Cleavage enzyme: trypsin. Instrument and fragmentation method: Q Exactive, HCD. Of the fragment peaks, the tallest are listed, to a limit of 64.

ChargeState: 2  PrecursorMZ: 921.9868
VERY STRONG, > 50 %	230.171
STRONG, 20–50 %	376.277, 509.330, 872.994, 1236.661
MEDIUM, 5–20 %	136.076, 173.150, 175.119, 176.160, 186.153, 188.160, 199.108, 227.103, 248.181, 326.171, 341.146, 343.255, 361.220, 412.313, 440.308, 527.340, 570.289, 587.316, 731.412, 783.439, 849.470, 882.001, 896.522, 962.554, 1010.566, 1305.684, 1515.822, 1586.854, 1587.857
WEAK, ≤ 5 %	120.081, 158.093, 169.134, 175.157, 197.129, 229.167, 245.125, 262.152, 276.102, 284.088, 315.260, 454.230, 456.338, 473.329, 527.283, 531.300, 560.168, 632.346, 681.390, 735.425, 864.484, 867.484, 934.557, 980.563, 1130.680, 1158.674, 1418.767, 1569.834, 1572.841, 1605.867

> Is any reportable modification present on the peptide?
Yes. On the peptide: a TMT 6/10/11-plex tag on the N-terminus and phosphorylation on S3.

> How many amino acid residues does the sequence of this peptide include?
14 residues in total.

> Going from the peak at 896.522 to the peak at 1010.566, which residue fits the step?
Between the peaks lies a gap of 114.044, matching asparagine (N), for which the residue mass is 114.043.

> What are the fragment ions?
230.171 [whole tag], 509.330 [b3-98], 872.994 [parent-98^2], 1236.661 [y11], 175.119 [y1], 587.316 [y5], 783.439 [y7], 440.308 [b2], 412.313 [a2], 361.220 [y3], 849.470 [b6-98], 570.289 [y5-17], 326.171 [VPE internal], 962.554 [b7-98], 1010.566 [y9], 1305.684 [y12-98], 896.522 [y8], 341.146 [PEN internal], 1158.674 [b9-98], 158.093 [y1-17], 735.425 [b5-98], 1418.767 [y13-98], 245.125 [y2-17], 454.230 [PENL internal], 262.152 [y2]

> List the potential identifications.
[TMT6plex]-PLS[Phospho]PENLPVPEVSR
ID confidence: 99%

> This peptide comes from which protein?
Coiled-coil domain-containing protein 86 (Ccdc86, Q9JJ89), residues 16 to 29.